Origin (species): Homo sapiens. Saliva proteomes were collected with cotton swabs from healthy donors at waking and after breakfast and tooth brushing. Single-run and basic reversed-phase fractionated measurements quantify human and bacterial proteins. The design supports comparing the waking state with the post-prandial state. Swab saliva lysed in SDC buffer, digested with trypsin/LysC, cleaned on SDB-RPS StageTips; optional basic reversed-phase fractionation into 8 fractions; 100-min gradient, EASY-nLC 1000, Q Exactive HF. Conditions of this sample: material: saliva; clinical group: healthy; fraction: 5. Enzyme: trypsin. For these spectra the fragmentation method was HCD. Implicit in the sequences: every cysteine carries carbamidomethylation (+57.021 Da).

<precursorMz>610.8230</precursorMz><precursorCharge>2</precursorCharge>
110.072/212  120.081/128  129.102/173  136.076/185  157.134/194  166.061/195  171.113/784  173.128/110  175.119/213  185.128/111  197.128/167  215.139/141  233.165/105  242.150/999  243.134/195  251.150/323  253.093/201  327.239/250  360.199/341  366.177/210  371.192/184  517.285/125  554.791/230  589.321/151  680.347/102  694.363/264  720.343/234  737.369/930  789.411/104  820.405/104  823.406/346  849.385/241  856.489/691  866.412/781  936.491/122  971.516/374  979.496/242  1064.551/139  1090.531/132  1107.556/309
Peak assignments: 242.150 b3+, 737.369 y6+, 171.113 b2+, 866.412 y7+, 1107.556 y10+, 979.496 y8+, 849.385 y7-NH3+, 720.343 y6-NH3+, 175.119 y1+, 243.134 LE internal, 157.134 AL-CO internal, 136.076 Y immonium, 371.192 GALE internal, 215.139 LE-CO internal, 1090.531 y10-NH3+, 517.285 y4+, 185.128 AL internal, 680.347 y5+
Best candidate: IGALEGYRGQ(+0.98)R (favoured, 70%) or IGALEGYR(+0.98)GQR (outside chance, 30%)
Protein match: Asparagine--tRNA ligase, cytoplasmic (NARS1, O43776)
Location: 117-127
Organism: Homo sapiens
Neutral mass: 1219.631 Da